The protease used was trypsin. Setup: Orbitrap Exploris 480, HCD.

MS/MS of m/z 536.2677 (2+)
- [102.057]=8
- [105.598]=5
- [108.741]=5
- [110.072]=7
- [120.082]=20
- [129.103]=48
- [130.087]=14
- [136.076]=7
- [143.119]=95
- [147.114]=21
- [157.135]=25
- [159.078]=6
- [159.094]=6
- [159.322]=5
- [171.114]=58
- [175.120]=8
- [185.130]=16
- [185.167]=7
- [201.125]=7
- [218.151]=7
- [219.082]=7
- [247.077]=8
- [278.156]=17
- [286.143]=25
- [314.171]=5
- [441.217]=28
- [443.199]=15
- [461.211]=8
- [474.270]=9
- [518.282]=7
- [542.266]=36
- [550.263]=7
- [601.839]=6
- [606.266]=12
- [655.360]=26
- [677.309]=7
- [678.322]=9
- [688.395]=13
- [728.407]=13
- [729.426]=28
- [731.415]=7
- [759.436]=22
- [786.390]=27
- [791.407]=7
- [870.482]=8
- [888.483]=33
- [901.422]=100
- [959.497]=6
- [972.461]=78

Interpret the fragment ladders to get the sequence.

Charge 2+ and m/z 536.2677 put the neutral mass of the precursor at 1070.521 Da.

We read the y series from the C-terminus, starting from water plus a proton (19.018):
y1 147.114: +128.096 = K
y2 278.156: +131.042 = M
y3 441.217: +163.061 = Y
y4 542.266: +101.049 = T
y5 655.360: +113.094 = L/I
y6 786.390: +131.030 = M
y7 901.422: +115.032 = D
y8 972.461: +71.039 = A
Taking the last y ion from MH+ leaves 99.07 = V

b series | from N-terminus | start H+ (1.007):
b2 171.114: +170.107 = a gap consistent with A + V, or G + L/I
b3 286.143: +115.029 = D

Match: VADMLTYMK, calculated mass 1070.514 Da. Caveat: nothing in these steps tells L from I.

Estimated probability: 99%
Annotated peaks: y1-H2O at 129.103; y1-NH3 at 130.087; imm Y at 136.076; a2 at 143.119; y1 at 147.114; b2 at 171.114; DM-CO internal at 219.082; DM internal at 247.077; y2 at 278.156; b3 at 286.143; y3 at 441.217; DMLT internal at 461.211; y4 at 542.266; y5 at 655.360; y6 at 786.390; y7 at 901.422; y8 at 972.461